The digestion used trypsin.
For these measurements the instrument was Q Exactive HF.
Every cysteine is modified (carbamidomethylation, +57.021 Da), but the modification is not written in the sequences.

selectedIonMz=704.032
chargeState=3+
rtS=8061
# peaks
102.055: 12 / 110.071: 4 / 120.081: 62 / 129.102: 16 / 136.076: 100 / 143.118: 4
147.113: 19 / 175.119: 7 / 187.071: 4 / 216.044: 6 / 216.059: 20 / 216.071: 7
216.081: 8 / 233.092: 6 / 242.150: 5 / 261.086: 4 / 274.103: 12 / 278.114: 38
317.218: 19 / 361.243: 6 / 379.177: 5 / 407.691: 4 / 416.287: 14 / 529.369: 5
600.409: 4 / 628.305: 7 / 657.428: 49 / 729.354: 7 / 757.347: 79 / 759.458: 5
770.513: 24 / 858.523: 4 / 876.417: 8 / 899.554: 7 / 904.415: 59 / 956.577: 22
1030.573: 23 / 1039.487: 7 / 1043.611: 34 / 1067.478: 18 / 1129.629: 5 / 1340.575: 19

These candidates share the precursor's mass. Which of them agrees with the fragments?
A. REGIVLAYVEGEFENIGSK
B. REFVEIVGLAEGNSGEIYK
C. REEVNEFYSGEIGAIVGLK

C, that is, REEVNEFYSGEIGAIVGLK.

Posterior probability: 0.99
Peaks accounted for:
102.055	immonium E
120.081	immonium F
129.102	y1-H2O
136.076	immonium Y
147.113	y1
187.071	int(GE)
242.150	int(IGA)
274.103	int(SGE)
317.218	y3
379.177	b6++
416.287	y4
529.369	y5
600.409	y6
628.305	b5
657.428	y7
729.354	a6
757.347	b6
770.513	y8
876.417	a7
899.554	y9
904.415	b7
956.577	y10
1039.487	a8
1043.611	y11
1067.478	b8
1340.575	b11